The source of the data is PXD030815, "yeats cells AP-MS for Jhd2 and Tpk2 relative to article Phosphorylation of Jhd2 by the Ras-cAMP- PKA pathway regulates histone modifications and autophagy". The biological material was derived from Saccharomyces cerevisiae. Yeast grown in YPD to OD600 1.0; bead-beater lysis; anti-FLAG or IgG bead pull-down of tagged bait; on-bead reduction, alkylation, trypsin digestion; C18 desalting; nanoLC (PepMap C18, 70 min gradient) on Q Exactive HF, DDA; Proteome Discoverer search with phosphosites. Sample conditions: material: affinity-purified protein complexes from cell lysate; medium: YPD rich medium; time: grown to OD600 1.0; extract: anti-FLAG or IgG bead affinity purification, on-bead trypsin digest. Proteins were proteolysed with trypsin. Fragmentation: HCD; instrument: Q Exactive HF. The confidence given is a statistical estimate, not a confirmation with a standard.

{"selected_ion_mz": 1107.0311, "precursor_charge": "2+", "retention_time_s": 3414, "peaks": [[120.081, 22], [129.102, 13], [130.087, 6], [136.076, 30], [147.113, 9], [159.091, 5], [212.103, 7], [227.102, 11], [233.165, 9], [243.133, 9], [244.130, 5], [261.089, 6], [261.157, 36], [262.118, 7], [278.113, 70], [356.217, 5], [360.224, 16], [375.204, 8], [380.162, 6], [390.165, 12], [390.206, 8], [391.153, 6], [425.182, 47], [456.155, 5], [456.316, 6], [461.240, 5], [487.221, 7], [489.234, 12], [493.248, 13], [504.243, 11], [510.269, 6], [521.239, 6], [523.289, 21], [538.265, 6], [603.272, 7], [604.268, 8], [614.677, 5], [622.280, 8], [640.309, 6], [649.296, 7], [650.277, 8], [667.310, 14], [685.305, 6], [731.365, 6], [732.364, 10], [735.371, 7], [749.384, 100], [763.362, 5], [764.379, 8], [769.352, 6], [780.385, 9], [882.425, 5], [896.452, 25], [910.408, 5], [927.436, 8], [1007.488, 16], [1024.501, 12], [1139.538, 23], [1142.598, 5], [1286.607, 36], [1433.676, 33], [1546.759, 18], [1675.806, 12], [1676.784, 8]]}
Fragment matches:
y1 147.113
y2 261.157
y3 360.224
y4 523.289
y6 749.384
y7 896.452
y8 1024.501
y9 1139.538
y10 1286.607
y11 1433.676
y12 1546.759
y13 1675.806
b2 278.113
b3 425.182
b4 538.265
b5 667.310
y1-H2O 129.102
y1-NH3 130.087
y2-NH3 244.130
y6-NH3 732.364
y8-NH3 1007.488
y8-NH3²⁺ 504.243
b2-NH3 261.089
b4-NH3 521.239
b5-H2O 649.296
b5-NH3 650.277
b6-NH3 763.362
a4 510.269
int. PE 227.102
int. LE 243.133
int. NF 262.118
int. LEL 356.217
int. NFL 375.204
int. PEY 390.165
int. PEYV 489.234
F immonium 120.081
Y immonium 136.076
Matches:
1. YNFLELFFDQFPEYVNK 99%
Modifications: none
Molecular formula: C109H145N21O29
Intensity explained: 79%
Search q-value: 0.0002
Protein's organism: Saccharomyces cerevisiae
Measured neutral mass: 2212.048 Da
Termini: one end was not made by the enzyme
Order not fixed by the main ion series: Y1-N2, P12-E13